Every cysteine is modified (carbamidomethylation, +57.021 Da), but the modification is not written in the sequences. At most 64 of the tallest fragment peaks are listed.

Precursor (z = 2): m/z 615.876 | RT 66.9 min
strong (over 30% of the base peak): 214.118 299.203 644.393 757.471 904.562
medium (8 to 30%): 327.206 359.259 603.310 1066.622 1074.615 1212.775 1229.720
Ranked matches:
1. GVGLFIGIDLVK: 90%
Monoisotopic mass: 1229.7384 Da; Explained intensity: 70%; Bonds covered: 5 of 11; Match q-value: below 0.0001; Protein match: Ethanolamine-phosphate phospho-lyase (Etnppl, Q8BWU8); Species: Mus musculus; Stretches of unproven order: G1-G3, F5-I6, G7-I8, L10-K12
Matched peaks: b3 214.12 | b4 327.21 | y3 359.26 | y6 644.39 | b8 757.47 | y8 904.56 | b11-H2O 1066.62

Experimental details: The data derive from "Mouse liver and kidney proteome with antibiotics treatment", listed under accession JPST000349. organism=Mus musculus. Recorded for this sample: material: liver. Proteins were cut into peptides with trypsin. These spectra were measured on TripleTOF 5600.